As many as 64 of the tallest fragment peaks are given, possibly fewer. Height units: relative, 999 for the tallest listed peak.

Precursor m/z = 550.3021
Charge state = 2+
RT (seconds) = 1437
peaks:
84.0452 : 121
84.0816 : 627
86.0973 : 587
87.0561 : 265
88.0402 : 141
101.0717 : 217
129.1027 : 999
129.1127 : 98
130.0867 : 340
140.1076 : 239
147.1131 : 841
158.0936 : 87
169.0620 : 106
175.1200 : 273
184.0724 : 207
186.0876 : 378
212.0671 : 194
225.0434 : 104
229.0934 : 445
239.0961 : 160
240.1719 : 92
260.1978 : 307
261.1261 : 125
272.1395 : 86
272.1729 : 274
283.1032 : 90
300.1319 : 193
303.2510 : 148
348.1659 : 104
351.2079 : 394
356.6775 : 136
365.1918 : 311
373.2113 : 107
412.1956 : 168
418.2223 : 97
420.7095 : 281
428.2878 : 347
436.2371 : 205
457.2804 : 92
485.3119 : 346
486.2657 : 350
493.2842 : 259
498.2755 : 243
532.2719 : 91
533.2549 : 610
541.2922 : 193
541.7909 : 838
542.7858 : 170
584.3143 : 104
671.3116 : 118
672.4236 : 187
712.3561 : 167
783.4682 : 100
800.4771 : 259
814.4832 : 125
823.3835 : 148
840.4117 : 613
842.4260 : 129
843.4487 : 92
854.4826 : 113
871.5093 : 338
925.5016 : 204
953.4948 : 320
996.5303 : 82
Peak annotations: y1 +K = 147.1131, y2 +I = 260.1978, y5 +RQQ = 672.4236, y6 +Q = 800.4771, y7 +A = 871.5093, y8++ +N = 493.2842, b2 +NN = 229.0934, b3 +A = 300.1319, b6 +QRQ = 712.3561, b6++ = 356.6775, b7 +Q = 840.4117, b7++ = 420.7095, b8 +I = 953.4948, y1-H2O = 129.1027, y1-NH3 = 130.0867, y7-NH3 = 854.4826, b2-NH3 = 212.0671, b3-NH3 = 283.1032, b6-NH3++ = 348.1659, b7-NH3 = 823.3835, b7-NH3++ = 412.1956, a1 = 87.0561, a3 = 272.1395, a8 = 925.5016, parent-H2O++ = 541.2922, parent-NH3++ = 541.7909, NA-CO internal = 158.0936, NA internal = 186.0876, Imm-Q-NH3 = 84.0452, Imm-K-NH3 = 84.0816, Imm-L/I = 86.0973, Imm-Q = 101.0717, Imm-R = 129.1127
Assignment: NNAQRQQIK
Conf.: 99%
PTMs: none
Theoretical neutral mass: 1098.5894 Da
Precursor error: +0.2 ppm
Intensity explained: 63%
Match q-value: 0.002
Protein match: Annexin A1 (ANXA1, P04083)
Position in protein: 73-81
Precursor neutral mass: 1098.590 Da
Order not shown by the fragments: R5-Q6

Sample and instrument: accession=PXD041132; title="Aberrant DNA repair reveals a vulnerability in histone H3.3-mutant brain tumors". The biological source of the sample is Homo sapiens. Sample details: strain: U2OS; material: cells (histone gel bands from total extract). Enzymatic digestion was performed using trypsin. Setup: Q Exactive HF, HCD.